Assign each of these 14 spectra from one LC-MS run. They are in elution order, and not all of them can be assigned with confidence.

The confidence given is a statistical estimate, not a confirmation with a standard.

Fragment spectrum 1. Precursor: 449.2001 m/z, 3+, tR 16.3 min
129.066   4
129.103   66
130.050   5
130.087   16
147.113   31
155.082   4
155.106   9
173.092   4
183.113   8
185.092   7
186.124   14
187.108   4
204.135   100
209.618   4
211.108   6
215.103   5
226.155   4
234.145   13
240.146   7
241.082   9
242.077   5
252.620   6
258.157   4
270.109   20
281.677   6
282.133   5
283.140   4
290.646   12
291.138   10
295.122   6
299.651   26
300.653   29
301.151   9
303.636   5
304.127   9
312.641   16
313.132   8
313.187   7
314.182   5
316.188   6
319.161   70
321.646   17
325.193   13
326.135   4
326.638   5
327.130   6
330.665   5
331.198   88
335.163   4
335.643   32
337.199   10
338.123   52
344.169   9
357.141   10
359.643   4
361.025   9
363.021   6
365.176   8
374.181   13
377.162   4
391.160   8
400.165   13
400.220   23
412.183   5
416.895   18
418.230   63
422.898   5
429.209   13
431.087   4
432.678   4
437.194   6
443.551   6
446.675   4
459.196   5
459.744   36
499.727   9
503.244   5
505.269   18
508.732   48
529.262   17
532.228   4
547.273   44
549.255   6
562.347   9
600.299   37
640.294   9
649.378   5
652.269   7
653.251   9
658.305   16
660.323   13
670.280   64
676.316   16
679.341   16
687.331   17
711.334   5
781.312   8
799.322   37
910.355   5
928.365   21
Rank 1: KGAGDGS[-18.0106]DEEVDGK (fair); else KGAGDGSD[-18.0106]EEVDGK (speculative)
Identified fragments under the best match:
ion	m/z
GA internal	129.066
y1-H2O	129.103
y1-NH3	130.087
y1	147.113
b2	186.124
y2-NH3	187.108
y2	204.135
y4^2	209.618
VD internal	215.103
DGS[-18.0106] internal	242.077
y3-H2O	301.151
b4	314.182
y3	319.161
b8-H2O^2	326.638
b8-NH3^2	327.130
b8^2	335.643
b9-H2O^2	391.160
b9^2	400.165
y4-H2O	400.220
b5-NH3	412.183
y4	418.230
b5	429.209
y9^2	459.196
y5-H2O	529.262
y5	547.273
b8-H2O	652.269
b8-NH3	653.251
y6-H2O	658.305
b8	670.280
y6	676.316
b9-H2O	781.312
b9	799.322
b10-H2O	910.355
b10	928.365

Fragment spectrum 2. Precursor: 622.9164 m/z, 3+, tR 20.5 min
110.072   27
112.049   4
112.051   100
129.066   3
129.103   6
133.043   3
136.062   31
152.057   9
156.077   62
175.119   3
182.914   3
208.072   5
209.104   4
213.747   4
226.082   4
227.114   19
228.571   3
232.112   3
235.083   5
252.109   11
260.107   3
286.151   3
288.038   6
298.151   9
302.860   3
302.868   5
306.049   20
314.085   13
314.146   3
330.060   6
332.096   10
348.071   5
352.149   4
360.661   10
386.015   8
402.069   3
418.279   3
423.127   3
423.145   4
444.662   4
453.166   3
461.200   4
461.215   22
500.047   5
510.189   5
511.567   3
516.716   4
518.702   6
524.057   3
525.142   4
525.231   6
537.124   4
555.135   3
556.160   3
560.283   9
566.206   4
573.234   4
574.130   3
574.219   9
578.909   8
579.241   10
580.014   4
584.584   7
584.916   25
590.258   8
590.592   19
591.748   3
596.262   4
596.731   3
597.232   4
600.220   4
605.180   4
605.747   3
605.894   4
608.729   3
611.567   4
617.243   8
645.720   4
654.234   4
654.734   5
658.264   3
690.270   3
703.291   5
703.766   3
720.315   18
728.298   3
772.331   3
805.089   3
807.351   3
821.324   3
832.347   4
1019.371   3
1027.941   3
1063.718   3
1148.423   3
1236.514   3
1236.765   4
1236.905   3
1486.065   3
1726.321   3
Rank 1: NHRESNS[+79.9663]NQC[+57.0215]VYAAH (good); else NHRES[+79.9663]NSNQC[+57.0215]VYAAH (speculative)
Backbone bonds with an ion: 9 of 14
Peptide ends: one end was not made by the enzyme
Order not fixed by the main ion series: N1-H2, R3-S7
Identified fragments under the best match:
ion	m/z
imm. H	110.072
imm. C(cam)	133.043
y1	156.077
y2-H2O	209.104
y2	227.114
b2-NH3	235.083
b2	252.109
y3	298.151
y6^2	360.661
b7^2	453.166
b8-H3PO4^2	461.200
y4	461.215
b8^2	510.189
b9-H3PO4^2	525.231
y5	560.283
b9^2	574.219
parent-H3PO4^3	590.258
parent-NH3^3	617.243
b10-NH3^2	645.720
b10^2	654.234
b10^2 M+1	654.734
b11^2	703.766
y6	720.315
b7-H3PO4	807.351
b8	1019.371

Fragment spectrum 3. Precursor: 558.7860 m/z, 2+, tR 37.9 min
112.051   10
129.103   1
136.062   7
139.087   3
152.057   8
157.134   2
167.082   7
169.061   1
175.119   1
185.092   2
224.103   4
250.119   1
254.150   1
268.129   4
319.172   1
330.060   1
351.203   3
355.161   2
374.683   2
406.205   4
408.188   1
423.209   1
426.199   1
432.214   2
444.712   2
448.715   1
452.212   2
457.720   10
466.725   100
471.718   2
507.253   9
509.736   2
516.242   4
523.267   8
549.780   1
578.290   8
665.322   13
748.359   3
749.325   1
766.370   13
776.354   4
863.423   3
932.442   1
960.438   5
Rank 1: AIS[-18.0106]PTSATSSGR (good)
Backbone bonds with an ion: 10 of 11
Order not fixed by the main ion series: S10-G11
Identified fragments:
ion	m/z
S[-18.0106]P-CO internal	139.087
a2	157.134
S[-18.0106]P internal	167.082
y1	175.119
S[-18.0106]PT-H2O internal	250.119
b3	254.150
S[-18.0106]PT internal	268.129
y3	319.172
b4	351.203
S[-18.0106]PTS internal	355.161
y8-H2O^2	374.683
y4	406.205
y9-H2O^2	423.209
y9^2	432.214
y10-H2O^2	457.720
y10^2	466.725
y5	507.253
y11^2	523.267
parent-H2O^2	549.780
y6	578.290
y7	665.322
y8-H2O	748.359
y8	766.370
y9	863.423
y10	932.442

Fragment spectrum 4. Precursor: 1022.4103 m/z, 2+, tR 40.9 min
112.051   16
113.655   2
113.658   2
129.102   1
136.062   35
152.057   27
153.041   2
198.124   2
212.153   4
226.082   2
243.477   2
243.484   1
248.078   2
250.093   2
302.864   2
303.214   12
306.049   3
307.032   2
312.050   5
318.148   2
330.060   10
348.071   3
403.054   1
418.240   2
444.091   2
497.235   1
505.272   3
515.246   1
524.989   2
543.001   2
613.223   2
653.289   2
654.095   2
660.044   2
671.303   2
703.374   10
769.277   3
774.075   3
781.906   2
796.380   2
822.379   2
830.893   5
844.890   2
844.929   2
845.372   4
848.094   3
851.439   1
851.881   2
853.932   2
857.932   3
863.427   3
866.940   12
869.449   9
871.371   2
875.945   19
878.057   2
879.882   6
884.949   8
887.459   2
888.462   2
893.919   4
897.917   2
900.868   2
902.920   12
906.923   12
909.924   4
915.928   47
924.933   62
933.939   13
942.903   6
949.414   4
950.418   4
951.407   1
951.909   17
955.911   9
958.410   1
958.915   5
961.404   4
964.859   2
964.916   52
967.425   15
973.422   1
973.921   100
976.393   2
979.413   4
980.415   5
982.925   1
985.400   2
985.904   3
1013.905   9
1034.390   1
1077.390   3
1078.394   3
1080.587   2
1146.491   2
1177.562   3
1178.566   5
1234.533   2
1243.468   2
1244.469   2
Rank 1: T[+79.9663]SSKES[+79.9663]SPIPS[+79.9663]PTSDRK (tentative); else T[+79.9663]SSKESS[+79.9663]PIPS[+79.9663]PTSDRK (speculative); else TS[+79.9663]SKES[+79.9663]SPIPS[+79.9663]PTSDRK (speculative); else TSS[+79.9663]KES[+79.9663]SPIPS[+79.9663]PTSDRK (speculative)
Identified fragments under the best match:
ion	m/z
y1-H2O	129.102
y2	303.214
y3	418.240
y4	505.272
b5-H3PO4	515.246
b5	613.223
y6	703.374
b7-H3PO4	769.277
y8-H3PO4	869.449
y8-H2O	949.414
y8-H2O M+1	950.418
y8	967.425
parent-H3PO4^2	973.422
b9-H3PO4	979.413
b9-H3PO4 M+1	980.415
b9	1077.390
b9 M+1	1078.394
y10	1177.562
b11-H3PO4	1243.468
b11-H3PO4 M+1	1244.469

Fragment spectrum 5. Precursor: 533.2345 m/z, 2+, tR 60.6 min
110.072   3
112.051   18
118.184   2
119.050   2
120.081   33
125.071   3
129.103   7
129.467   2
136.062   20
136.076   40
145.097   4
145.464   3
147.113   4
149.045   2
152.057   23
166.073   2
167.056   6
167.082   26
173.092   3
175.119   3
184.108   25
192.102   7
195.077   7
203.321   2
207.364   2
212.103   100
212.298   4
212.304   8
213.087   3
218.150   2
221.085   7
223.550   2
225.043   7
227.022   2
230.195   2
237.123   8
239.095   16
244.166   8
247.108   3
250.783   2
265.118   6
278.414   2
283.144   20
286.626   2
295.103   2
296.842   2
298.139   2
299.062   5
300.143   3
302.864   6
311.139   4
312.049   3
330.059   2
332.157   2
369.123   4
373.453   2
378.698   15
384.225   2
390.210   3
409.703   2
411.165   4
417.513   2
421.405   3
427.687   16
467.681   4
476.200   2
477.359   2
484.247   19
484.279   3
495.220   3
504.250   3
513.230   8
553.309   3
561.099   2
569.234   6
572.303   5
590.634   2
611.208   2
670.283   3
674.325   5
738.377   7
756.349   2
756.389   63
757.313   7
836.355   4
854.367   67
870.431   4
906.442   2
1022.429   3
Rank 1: PNPSTSAS[+79.9663]PK (firm)
Backbone bonds with an ion: 7 of 9
Peptide ends: one end was not made by the enzyme
Order not fixed by the main ion series: P1-N2, S6-A7
Identified fragments:
ion	m/z
y1-H2O	129.103
y1	147.113
a2	184.108
b2-NH3	195.077
b2	212.103
y2	244.166
y8-H3PO4^2	378.698
y4-H3PO4	384.225
y3	411.165
y8^2	427.687
y9-NH3^2	476.200
parent-H3PO4^2	484.247
y5	569.234
y6-H3PO4	572.303
PSTSAS[+79.9663] internal	611.208
y6	670.283
y8-H3PO4	756.389
y7	757.313
y8-H2O	836.355
y8	854.367
y9-H3PO4	870.431

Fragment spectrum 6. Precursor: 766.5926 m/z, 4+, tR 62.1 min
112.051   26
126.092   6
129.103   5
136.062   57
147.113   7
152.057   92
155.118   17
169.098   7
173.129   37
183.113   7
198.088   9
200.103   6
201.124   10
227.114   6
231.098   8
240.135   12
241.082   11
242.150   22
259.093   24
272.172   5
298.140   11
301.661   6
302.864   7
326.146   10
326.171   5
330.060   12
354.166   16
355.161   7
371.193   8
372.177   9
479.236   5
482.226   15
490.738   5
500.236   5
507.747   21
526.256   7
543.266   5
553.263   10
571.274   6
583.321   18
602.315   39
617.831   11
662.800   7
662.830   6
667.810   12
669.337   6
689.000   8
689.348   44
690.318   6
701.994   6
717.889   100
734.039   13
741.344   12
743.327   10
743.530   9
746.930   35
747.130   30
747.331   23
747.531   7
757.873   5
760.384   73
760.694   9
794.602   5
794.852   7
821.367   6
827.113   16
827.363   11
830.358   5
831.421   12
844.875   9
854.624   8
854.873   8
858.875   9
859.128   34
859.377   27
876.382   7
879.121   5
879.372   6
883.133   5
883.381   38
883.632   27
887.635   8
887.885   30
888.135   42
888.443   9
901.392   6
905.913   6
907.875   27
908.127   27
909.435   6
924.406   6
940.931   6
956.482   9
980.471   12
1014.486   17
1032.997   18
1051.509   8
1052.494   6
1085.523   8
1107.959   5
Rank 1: EELQANGSAPAADKEEPAAAGS[+79.9663]GAASPSAAEK as its M+1 isotope (good)
Backbone bonds with an ion: 10 of 31
Order not fixed by the main ion series: N6-S22, P27-E31
Identified fragments:
ion	m/z
y1-H2O	129.103
y1	147.113
AAG internal	200.103
a2	231.098
APA internal	240.135
b2-H2O	241.082
b2	259.093
EPA internal	298.140
y6^2	301.661
b3-H2O	354.166
PAAD internal	355.161
ELQ internal	371.193
b3	372.177
y11-H3PO4^2	479.236
b4-H2O	482.226
b4	500.236
y12-H3PO4^2	507.747
y13-H3PO4^2	543.266
b5-H2O	553.263
b5	571.274
y6	602.315
y16-H3PO4^2	662.830
y7	689.348
y8	760.384
y9	831.421
b9-NH3	883.381
y10	888.443
y12-H3PO4	1014.486
y23-H3PO4^2	1032.997
y13-H3PO4	1085.523
b23-NH3^2	1107.959

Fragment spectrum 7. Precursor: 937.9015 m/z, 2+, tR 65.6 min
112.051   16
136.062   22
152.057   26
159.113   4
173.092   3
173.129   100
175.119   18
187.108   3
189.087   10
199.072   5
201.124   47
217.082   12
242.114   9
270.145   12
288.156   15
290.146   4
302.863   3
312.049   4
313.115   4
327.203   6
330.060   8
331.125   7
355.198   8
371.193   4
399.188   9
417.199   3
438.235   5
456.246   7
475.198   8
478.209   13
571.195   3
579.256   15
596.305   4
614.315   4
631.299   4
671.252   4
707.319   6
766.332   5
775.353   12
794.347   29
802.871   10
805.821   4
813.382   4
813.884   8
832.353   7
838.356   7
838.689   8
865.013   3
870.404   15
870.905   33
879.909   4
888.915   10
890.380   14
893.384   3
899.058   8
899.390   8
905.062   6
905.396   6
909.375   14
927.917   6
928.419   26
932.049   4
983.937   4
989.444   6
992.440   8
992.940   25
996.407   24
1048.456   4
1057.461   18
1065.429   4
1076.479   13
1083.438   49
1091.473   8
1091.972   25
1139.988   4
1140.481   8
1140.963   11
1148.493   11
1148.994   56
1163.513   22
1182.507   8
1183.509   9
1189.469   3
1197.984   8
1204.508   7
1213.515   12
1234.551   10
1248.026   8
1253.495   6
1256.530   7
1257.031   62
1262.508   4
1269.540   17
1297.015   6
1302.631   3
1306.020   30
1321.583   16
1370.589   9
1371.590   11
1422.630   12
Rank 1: TAS[+79.9663]LTSASSVDGSRPQAC[+57.0215] (good)
Backbone bonds with an ion: 11 of 17
Peptide ends: one end was not made by the enzyme
Order not fixed by the main ion series: T1-A2, S3-L4, G12-S13, P15-C18
Identified fragments:
ion	m/z
b2	173.092
b3-H3PO4	242.114
b4-H3PO4	355.198
b5-H3PO4	456.246
y4	475.198
b7-H3PO4	614.315
y5	631.299
y7	775.353
y16-H3PO4^2	802.871
parent-H3PO4^2	888.915
y8	890.380
y9	989.444
y10	1076.479
y11	1163.513
y12	1234.551
b14-H3PO4	1302.631
y13	1321.583
y14	1422.630

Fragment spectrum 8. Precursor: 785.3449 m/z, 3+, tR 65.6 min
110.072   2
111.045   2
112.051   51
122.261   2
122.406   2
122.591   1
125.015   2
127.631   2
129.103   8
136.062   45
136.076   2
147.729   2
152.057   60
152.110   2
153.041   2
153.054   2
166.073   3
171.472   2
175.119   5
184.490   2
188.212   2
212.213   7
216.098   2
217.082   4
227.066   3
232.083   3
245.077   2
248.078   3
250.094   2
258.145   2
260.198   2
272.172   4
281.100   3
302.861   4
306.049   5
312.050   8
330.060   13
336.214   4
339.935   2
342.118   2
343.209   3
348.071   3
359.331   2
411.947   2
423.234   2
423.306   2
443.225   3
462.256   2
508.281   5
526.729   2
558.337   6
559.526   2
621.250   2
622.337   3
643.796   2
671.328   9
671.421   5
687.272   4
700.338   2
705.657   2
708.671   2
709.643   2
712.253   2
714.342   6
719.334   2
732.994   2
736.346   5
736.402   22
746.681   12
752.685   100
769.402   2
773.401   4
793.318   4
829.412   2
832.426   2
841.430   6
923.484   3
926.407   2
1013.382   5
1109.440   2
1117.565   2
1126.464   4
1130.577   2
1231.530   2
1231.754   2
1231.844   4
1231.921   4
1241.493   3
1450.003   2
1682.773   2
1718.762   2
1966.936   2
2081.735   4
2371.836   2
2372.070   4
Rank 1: DESNEHSDVIDSQELSKVS[+79.9663]R (good)
Backbone bonds with an ion: 8 of 19
Peptide ends: one end was not made by the enzyme
Order not fixed by the main ion series: D1-E2, S3-H6, S7-V9, S12-E14, L15-V18
Identified fragments:
ion	m/z
imm. H	110.072
y1	175.119
a2	217.082
b2-H2O	227.066
b2	245.077
y6-H3PO4^2	336.214
y2	342.118
y3-H3PO4	343.209
y9-H3PO4^2	508.281
y5-H3PO4	558.337
b11^2	621.250
y11-H3PO4^2	622.337
y11^2	671.328
y6-H3PO4	671.421
b6	712.253
parent-H3PO4^3	752.685
y6	769.402
b14^2	793.318
y15-H3PO4^2	841.430
b9	1013.382
b10-NH3	1109.440
b10	1126.464
y10-H3PO4	1130.577
b11	1241.493

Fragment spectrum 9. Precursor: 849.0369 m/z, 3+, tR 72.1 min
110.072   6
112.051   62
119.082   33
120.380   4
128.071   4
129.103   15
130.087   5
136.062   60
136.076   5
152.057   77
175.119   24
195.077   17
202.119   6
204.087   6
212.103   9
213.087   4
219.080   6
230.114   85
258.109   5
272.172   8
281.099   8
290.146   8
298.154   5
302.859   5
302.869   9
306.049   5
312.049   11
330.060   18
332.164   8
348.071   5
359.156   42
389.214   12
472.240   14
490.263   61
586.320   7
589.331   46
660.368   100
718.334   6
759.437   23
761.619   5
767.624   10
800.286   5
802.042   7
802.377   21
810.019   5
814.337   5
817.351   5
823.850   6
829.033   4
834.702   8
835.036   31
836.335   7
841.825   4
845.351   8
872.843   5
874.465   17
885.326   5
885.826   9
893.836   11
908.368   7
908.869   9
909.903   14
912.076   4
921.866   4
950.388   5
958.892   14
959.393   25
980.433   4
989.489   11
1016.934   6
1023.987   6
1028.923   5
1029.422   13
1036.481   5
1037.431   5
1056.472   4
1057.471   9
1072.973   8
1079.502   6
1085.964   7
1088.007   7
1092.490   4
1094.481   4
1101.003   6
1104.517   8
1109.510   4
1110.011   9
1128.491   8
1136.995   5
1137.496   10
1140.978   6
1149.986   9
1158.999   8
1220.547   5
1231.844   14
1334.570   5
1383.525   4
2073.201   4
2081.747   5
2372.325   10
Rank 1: TQELRTAKDS[+79.9663]DDDDDVAVTVDR as its M+1 isotope (fair); else TQELRT[+79.9663]AKDSDDDDDVAVTVDR as its M+1 isotope (speculative)
Identified fragments under the best match:
ion	m/z
y1	175.119
a2	202.119
b2-H2O	212.103
b2-NH3	213.087
b2	230.114
QE internal	258.109
y2	290.146
b3	359.156
y3	389.214
b4	472.240
y4	490.263
y5	589.331
y6	660.368
y7	759.437
y14-NH3^2	800.286
y15^2	872.843
y8	874.465
y16^2	908.368
y16^2 M+1	908.869
y17-H3PO4^2	909.903
y17-NH3^2	950.388
y17^2	958.892
y17^2 M+1	959.393
y9	989.489
y10	1104.517
y12	1334.570

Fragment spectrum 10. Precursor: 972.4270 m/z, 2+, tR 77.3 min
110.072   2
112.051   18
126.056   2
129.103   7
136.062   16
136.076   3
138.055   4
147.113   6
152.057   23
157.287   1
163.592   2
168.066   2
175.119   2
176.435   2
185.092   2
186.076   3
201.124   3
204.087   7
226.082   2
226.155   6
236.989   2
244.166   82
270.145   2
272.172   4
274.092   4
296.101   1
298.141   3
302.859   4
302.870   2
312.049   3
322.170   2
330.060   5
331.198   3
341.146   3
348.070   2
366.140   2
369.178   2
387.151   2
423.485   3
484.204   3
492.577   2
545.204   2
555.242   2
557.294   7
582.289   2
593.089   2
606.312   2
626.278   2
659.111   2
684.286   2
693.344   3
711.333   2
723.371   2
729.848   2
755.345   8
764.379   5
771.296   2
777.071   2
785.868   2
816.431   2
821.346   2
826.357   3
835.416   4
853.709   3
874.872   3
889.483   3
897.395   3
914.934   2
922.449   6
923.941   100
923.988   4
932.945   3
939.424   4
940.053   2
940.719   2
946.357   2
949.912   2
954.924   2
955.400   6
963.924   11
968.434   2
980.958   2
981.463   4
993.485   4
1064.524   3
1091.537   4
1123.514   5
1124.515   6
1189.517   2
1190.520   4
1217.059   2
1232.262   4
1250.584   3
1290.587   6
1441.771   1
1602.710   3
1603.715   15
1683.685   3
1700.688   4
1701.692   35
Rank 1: GSPT[+79.9663]AAEGEAASAASSTSSPK (tentative); else GS[+79.9663]PTAAEGEAASAASSTSSPK (speculative)
Identified fragments under the best match:
ion	m/z
y1-H2O	129.103
y1	147.113
y2-H2O	226.155
y2	244.166
y3	331.198
AEGE internal	387.151
y6	606.312
y7	693.344
y8	764.379
y9	835.416
y10	922.449
y11	993.485
y12	1064.524
y14	1250.584

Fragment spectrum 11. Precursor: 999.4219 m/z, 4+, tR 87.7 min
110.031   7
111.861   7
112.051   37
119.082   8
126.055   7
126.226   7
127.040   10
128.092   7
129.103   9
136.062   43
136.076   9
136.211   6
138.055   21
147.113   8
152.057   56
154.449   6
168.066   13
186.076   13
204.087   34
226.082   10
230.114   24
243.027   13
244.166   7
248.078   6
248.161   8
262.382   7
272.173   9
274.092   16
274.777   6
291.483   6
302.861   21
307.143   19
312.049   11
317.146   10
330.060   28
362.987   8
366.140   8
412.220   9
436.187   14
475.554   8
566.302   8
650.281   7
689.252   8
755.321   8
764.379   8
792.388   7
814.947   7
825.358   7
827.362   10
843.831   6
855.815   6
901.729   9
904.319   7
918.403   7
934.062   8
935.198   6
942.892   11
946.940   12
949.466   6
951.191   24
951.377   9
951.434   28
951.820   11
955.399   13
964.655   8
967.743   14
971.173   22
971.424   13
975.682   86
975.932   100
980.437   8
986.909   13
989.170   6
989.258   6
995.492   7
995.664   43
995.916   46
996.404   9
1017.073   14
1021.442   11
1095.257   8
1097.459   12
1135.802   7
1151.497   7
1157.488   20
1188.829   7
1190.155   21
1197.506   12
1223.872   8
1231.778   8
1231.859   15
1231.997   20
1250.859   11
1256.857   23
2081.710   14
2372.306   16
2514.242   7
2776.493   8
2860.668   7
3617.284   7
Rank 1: TQSIYDDMKN[+0.9840]HRESNSNQC[+57.0215]VY[+79.9663]AAHNSVIVDEC[+57.0215]K as its M+1 isotope (tentative); else TQSIYDDMKNHRESNSN[+0.9840]QC[+57.0215]VY[+79.9663]AAHNSVIVDEC[+57.0215]K as its M+1 isotope (speculative); else TQSIYDDMKNHRESN[+0.9840]SNQC[+57.0215]VY[+79.9663]AAHNSVIVDEC[+57.0215]K as its M+1 isotope (speculative)
Identified fragments under the best match:
ion	m/z
y1-H2O	129.103
imm. Y	136.076
y1	147.113
b2	230.114
y2	307.143
b3	317.146
b4-H2O	412.220
y3	436.187
y5	650.281
y8	949.466
y16^2	986.909
y29^3	1188.829
b10	1197.506

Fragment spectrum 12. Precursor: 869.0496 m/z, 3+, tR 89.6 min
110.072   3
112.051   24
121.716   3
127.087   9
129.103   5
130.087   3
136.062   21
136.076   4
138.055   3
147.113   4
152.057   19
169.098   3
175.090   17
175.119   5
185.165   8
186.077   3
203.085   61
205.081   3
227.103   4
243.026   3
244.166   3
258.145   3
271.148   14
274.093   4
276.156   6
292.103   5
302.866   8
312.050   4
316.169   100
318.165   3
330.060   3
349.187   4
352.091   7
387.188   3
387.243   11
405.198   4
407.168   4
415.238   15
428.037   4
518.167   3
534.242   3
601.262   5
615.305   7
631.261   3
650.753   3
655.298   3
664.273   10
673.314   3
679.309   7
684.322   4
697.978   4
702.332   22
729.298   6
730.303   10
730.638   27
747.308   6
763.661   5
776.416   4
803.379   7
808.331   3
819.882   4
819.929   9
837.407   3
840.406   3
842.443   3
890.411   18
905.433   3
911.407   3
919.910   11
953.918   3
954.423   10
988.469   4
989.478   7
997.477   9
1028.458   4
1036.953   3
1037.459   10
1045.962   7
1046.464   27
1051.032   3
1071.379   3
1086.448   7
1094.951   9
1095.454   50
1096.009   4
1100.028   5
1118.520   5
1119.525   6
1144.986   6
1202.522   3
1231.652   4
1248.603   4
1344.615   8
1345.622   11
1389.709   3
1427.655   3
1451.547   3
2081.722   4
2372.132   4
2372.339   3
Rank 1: AMIVPSS[+79.9663]PSKT[+79.9663]PEEVSTPAEEEK as its M+2 isotope (fair); else AMIVPSSPS[+79.9663]KT[+79.9663]PEEVSTPAEEEK as its M+2 isotope (speculative); else AMIVPSS[+79.9663]PS[+79.9663]KTPEEVSTPAEEEK as its M+2 isotope (speculative)
Identified fragments under the best match:
ion	m/z
y1-H2O	129.103
y1-NH3	130.087
y1	147.113
a2	175.090
b2	203.085
y2-H2O	258.145
y2	276.156
b3	316.169
PSS[+79.9663] internal	352.091
y3-H2O	387.188
a4	387.243
y3	405.198
KT[+79.9663]P internal	407.168
b4	415.238
y4	534.242
PSS[+79.9663]PSK internal	664.273
y6-H2O	684.322
y6	702.332
y7	803.379
y8	890.411
y17-H3PO4^2	953.918
y17-H3PO4^2 M+1	954.423
y9	989.478
y19-H3PO4^2	1045.962
y19-H3PO4^2 M+1	1046.464
y19-NH3^2	1086.448
y19^2	1094.951
y19^2 M+1	1095.454
y10	1118.520
y10 M+1	1119.525
y12	1344.615
y12 M+1	1345.622
y13-H3PO4	1427.655

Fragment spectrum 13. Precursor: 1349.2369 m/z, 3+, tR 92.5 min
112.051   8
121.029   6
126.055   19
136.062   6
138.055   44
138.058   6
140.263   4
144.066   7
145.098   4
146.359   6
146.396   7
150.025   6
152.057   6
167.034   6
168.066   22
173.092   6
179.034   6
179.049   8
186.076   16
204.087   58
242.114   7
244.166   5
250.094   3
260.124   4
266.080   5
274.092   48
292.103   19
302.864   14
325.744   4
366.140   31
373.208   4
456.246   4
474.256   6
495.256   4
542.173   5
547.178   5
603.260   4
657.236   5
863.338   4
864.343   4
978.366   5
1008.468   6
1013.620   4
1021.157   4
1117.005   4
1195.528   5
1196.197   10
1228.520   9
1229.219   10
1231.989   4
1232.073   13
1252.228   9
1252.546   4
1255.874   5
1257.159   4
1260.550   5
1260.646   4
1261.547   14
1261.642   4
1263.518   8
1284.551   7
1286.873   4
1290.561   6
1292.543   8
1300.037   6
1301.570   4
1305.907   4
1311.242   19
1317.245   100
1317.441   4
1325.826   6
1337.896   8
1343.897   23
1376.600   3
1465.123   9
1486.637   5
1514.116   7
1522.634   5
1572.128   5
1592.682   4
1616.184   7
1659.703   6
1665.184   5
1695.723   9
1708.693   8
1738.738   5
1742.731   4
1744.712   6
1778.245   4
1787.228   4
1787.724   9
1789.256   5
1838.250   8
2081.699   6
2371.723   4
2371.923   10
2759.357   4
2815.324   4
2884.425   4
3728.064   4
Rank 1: TASLTSASSVDGSRPQAC[+57.0215]THSESS[+79.9663]EGLGQVNHTMEVSC[+57.0215] as its M+1 isotope (speculative); else TASLTSAS[+79.9663]SVDGSRPQAC[+57.0215]THSESSEGLGQVNHTMEVSC[+57.0215] as its M+1 isotope (speculative); else TASLTSASS[+79.9663]VDGSRPQAC[+57.0215]THSESSEGLGQVNHTMEVSC[+57.0215] as its M+1 isotope (speculative); else TASLTSASSVDGSRPQAC[+57.0215]THS[+79.9663]ESSEGLGQVNHTMEVSC[+57.0215] as its M+1 isotope (speculative)
Identified fragments under the best match:
ion	m/z
a2	145.098
b2	173.092
y1	179.049
b3-H2O	242.114
b3	260.124
y2	266.080
b4	373.208
b5-H2O	456.246
b5	474.256
y7	863.338
y15^2	864.343

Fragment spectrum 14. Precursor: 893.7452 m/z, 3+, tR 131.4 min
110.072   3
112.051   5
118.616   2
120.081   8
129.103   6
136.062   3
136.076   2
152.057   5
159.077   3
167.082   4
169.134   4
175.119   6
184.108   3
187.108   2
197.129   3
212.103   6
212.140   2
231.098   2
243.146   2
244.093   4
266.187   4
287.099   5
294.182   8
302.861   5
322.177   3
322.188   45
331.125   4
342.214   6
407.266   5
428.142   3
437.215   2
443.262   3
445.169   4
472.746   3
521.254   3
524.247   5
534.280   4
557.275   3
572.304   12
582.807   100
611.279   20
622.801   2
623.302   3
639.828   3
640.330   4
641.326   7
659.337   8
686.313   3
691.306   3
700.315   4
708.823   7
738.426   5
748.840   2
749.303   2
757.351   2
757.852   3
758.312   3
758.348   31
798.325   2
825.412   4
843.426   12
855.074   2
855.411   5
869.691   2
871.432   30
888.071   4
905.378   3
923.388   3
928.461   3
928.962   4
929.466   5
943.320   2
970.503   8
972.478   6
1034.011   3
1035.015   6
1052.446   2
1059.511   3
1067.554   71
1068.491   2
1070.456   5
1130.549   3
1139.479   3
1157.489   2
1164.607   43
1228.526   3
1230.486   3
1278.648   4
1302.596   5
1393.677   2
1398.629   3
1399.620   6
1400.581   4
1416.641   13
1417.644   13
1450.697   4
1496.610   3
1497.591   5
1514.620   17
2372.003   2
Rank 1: KNVTES[+79.9663]PSFSAGDNPPVLFSSDFR as its M+1 isotope (fair); else KNVTESPS[+79.9663]FSAGDNPPVLFSSDFR as its M+1 isotope (speculative)
Identified fragments under the best match:
ion	m/z
imm. F	120.081
SA internal	159.077
PV-CO internal	169.134
y1	175.119
NP-CO internal	184.108
PV internal	197.129
NP internal	212.103
TE internal	231.098
b2	243.146
AGD internal	244.093
GDN internal	287.099
PPV internal	294.182
y2	322.188
SAGD internal	331.125
b3	342.214
PPVL internal	407.266
y3	437.215
b4	443.262
y4	524.247
y9^2	534.280
b5	572.304
y10^2	582.807
y5	611.279
y11^2	639.828
y11^2 M+1	640.330
b6-H3PO4	641.326
b14-H3PO4^2	708.823
b14-NH3^2	749.303
b15-H3PO4^2	757.351
b15-H3PO4^2 M+1	757.852
y6	758.348
b8-H3PO4	825.412
b17-H3PO4^2	855.411
y7	871.432
b8-H2O	905.378
b8	923.388
y8	970.503
b9-H3PO4	972.478
b9-H2O	1052.446
b10-H3PO4	1059.511
y9	1067.554
b9	1070.456
b11-H3PO4	1130.549
b10-H2O	1139.479
b10	1157.489
y10	1164.607
b11	1228.526
y11	1278.648
b13-H3PO4	1302.596
y12	1393.677
b13	1400.581
b14-H3PO4	1416.641
b14-H3PO4 M+1	1417.644
y13	1450.697
b14-H2O	1496.610
b14-NH3	1497.591
b14	1514.620

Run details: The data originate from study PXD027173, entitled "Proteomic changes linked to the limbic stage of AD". This one is from Homo sapiens. Sample details: material: brain tissue, entorhinal cortex; clinical group: Alzheimer's disease (Braak stage III-IV); extract: Fe(III)-IMAC phosphopeptide enrichment. The digestion used trypsin. Instrument = Q Exactive HF; fragmentation = HCD.